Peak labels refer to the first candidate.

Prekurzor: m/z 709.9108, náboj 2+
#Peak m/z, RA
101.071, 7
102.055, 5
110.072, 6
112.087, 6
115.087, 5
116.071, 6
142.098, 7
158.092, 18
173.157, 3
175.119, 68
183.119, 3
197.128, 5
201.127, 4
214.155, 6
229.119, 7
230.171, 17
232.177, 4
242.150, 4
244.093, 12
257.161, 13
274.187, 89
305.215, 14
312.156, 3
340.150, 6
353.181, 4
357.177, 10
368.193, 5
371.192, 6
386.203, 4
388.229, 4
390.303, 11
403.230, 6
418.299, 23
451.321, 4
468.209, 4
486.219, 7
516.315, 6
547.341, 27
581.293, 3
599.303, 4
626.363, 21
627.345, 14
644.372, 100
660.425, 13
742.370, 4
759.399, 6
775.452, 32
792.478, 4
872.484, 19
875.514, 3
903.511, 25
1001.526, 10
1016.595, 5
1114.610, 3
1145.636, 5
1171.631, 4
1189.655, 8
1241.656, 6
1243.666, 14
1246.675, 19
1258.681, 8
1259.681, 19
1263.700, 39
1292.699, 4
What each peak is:
| m/z | ion |
|---|---|
| 175.12 | y1 |
| 274.19 | y2 |
| 403.23 | y3 |
| 516.32 | y4 |
| 644.37 | y5 |
| 759.40 | y6 |
| 872.48 | y7 |
| 1001.53 | y8 |
| 418.30 | b1 |
| 547.34 | b2 |
| 660.43 | b3 |
| 775.45 | b4 |
| 903.51 | b5 |
| 1016.60 | b6 |
| 1145.64 | b7 |
| 158.09 | y1-NH3 |
| 257.16 | y2-NH3 |
| 386.20 | y3-NH3 |
| 626.36 | y5-H2O |
| 627.35 | y5-NH3 |
| 742.37 | y6-NH3 |
| 390.30 | a1 |
| 875.51 | a5 |
| 214.16 | int. QL-CO |
| 229.12 | int. LD |
| 242.15 | int. QL |
| 244.09 | int. DQ |
| 353.18 | int. QLE-H2O |
| 357.18 | int. LDQ |
| 371.19 | int. QLE |
| 486.22 | int. ELDQ |
| 101.07 | immonium Q |
| 102.06 | immonium E |
| 112.09 | immonium R-NH3 |
| 305.22 | cleaved tag |
Candidate: [TMTpro]-LELDQLEVR
P(correct): 99%
Alternatives: -
Monoisotopic mass: 1417.8101 Da | Precursor mass error: -2.2 ppm | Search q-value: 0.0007 | Protein match: FYVE and coiled-coil domain-containing protein 1 (FYCO1, Q9BQS8) | Residues: 237-245 | Protein's organism: Homo sapiens | Observed mass: 1417.807 Da

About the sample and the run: Sampled organism(s): Homo sapiens. Secretome or cell samples prepared by SP3 with trypsin/LysC digestion, TMT or TMTpro labelling, and high-pH reversed-phase fractionation. Nano-LC C18 (50 cm) separation, data-dependent HCD on Q Exactive or Orbitrap Fusion Lumos. Recorded for this sample: strain: HepaRG. Enzyme used for proteolysis: trypsin.